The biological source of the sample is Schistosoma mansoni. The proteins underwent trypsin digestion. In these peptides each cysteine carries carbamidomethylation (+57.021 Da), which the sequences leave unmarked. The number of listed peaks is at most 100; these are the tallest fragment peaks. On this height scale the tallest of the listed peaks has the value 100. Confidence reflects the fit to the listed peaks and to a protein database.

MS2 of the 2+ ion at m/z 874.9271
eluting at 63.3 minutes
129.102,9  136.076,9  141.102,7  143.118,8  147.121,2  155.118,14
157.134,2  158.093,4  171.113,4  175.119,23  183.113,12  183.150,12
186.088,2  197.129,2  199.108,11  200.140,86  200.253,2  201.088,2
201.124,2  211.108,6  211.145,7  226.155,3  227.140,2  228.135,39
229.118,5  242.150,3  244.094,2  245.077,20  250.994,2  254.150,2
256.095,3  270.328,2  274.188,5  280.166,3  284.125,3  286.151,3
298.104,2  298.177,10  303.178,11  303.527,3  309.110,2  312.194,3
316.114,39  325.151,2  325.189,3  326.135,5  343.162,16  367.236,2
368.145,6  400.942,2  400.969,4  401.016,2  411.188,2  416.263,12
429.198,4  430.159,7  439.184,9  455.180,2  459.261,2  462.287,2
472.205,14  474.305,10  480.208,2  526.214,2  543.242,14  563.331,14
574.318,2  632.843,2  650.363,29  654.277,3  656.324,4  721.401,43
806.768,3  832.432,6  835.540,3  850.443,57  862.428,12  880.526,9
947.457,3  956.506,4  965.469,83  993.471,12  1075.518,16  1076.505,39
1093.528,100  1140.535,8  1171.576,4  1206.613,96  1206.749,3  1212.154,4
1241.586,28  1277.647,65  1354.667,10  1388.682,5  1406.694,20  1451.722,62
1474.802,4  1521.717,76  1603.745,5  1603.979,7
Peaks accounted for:
y1-NH3: 158.093
y1: 175.119
a2: 200.140
internal-EA: 201.088
internal-ID-CO: 201.124
b2-NH3: 211.108
b2: 228.135
internal-ID: 229.118
internal-LQ: 242.150
internal-QD: 244.094
internal-DE: 245.077
y2-NH3: 286.151
internal-DEA-H2O: 298.104
y2: 303.178
internal-DEA: 316.114
b3-H2O: 325.151
b3-NH3: 326.135
b3: 343.162
y3: 416.263
internal-IDEA: 429.198
b4-NH3: 455.180
b4: 472.205
b5-NH3: 526.214
b5: 543.242
y4: 563.331
y5: 650.363
b6: 656.324
y6: 721.401
y7-H2O: 832.432
y7: 850.443
y8-H2O: 947.457
y8: 965.469
y9-H2O: 1075.518
y9-NH3: 1076.505
y9: 1093.528
y10: 1206.613
y11: 1277.647
y12-H2O: 1388.682
y12: 1406.694
y13: 1521.717
Peptide: NIDEALQDEASFLQR, very high
Modifications: none | Monoisotopic mass: 1747.8377 Da | Precursor error: +1.1 ppm | Matched intensity: 72% | Bonds covered: 13 of 14 | Source protein: dynamin GTPase (G4V9Q0) | Taxon: Schistosoma mansoni | Measured neutral mass: 1747.840 Da
Likely also present: TPVPITFMGTDDSIVR (2+), giving b2 199.108, y2 274.188, b3 298.177, y4 474.305, y8 862.428, y9 993.471, y10 1140.535, y11 1241.586, y12 1354.667, y13 1451.722